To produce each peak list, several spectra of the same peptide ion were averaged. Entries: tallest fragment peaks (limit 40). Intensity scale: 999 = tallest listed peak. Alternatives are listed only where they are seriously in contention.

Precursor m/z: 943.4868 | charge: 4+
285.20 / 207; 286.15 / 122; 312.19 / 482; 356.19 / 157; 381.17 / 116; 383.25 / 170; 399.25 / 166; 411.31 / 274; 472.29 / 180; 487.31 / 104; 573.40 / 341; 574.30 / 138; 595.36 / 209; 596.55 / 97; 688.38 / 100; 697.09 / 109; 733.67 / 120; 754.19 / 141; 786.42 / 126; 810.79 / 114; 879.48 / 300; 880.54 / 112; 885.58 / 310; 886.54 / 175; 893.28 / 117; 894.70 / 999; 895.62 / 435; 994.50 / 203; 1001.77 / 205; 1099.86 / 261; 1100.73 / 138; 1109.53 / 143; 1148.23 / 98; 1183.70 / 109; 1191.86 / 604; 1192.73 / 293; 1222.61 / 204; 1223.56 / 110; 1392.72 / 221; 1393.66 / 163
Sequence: GVQAMLDAVIDYLPSPVDVPAINGIL[+6.0201]DDGKDTPAER
ID confidence: fairly high, 90%
Molecular formula: C159[13C]6H266N42O56S
Bond coverage: 15 of 35
Protein match: Elongation factor G (fusA, P0A6M8)
Residues: 274-309
Protein's organism: Escherichia coli
Stretches of unproven order: G1-Q3, L6-A8, I10-L13, P14-S15, P16-V17, D18-V19, P20-I22, G24-I25, L26-K30, P33-R36
Fragment assignments:
b3	285.20
b4	356.19
y4	472.29
b5	487.31
y5	573.40
y5 13C	574.30
y6	688.38
y13 2+	697.09
y21 3+	733.67
y14 2+	754.19
b8	786.42
b9	885.58
b9 13C	886.54
y17 2+	894.70
y19 2+	1001.77
y21 2+	1099.86
y23 2+	1191.86
y11	1222.61
y11 13C	1223.56
y13	1392.72
y13 13C	1393.66

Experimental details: In terms of species, the sample is from Escherichia coli. Tandem mass spectra were obtained by HCD. Fragment m/z values are accurate only to about 0.5.